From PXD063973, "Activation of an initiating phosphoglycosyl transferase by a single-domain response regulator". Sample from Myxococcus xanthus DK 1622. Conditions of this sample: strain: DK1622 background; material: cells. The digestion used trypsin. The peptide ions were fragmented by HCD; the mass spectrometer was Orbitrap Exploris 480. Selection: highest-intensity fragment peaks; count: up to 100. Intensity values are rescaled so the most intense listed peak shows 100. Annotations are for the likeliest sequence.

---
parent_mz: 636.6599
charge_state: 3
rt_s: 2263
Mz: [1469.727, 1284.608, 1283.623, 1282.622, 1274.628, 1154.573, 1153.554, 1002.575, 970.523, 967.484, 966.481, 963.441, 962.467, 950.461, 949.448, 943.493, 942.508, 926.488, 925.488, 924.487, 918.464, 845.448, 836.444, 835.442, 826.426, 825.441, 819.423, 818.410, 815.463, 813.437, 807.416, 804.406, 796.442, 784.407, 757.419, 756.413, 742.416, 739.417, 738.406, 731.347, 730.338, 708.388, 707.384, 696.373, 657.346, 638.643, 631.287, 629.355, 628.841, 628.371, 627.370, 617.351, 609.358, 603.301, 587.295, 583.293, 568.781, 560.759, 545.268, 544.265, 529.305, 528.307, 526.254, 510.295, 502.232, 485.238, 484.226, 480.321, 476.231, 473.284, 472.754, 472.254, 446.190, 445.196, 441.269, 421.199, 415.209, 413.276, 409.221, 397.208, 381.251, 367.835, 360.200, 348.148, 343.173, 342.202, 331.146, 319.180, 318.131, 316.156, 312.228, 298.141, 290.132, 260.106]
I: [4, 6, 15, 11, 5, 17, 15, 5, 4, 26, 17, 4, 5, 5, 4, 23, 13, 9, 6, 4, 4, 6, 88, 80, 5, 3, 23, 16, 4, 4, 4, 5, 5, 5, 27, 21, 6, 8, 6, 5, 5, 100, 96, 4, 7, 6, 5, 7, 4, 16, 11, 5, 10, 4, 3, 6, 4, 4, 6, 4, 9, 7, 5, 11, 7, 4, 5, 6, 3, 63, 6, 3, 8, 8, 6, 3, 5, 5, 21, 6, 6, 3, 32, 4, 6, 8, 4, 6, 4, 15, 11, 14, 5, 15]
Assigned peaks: 360.200 [y3 +NAR], 473.284 [y4 +L], 707.384 [y6 +AY], 835.442 [y7 +Q], 966.481 [y8 +M], 312.228 [b3 +VLV], 441.269 [b4 +E], 528.307 [b5 +S], 627.370 [b6 +V], 756.413 [b7 +E], 343.173 [y3-NH3], 818.410 [y7-NH3], 949.448 [y8-NH3], 510.295 [b5-H2O], 609.358 [b6-H2O], 738.406 [b7-H2O], 924.487 [b8-H2O], 413.276 [a4], 331.146 [MQA internal], 342.202 [LVE internal], 445.196 [ESVE internal], 502.232 [SVEW internal]
Peptide: VLVESVEWMQAYLNAR (almost certain, 99%)
Molecular formula: C86H134N22O25S
Theoretical neutral mass: 1906.9611 Da
Share of listed intensity explained: 37%
Backbone bonds with an ion: 10 of 15
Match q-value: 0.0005
Measured neutral mass: 1906.958 Da
Specificity: one end was not made by the enzyme
Residues the ladder does not order: V1-V3, A11-Y12, N14-R16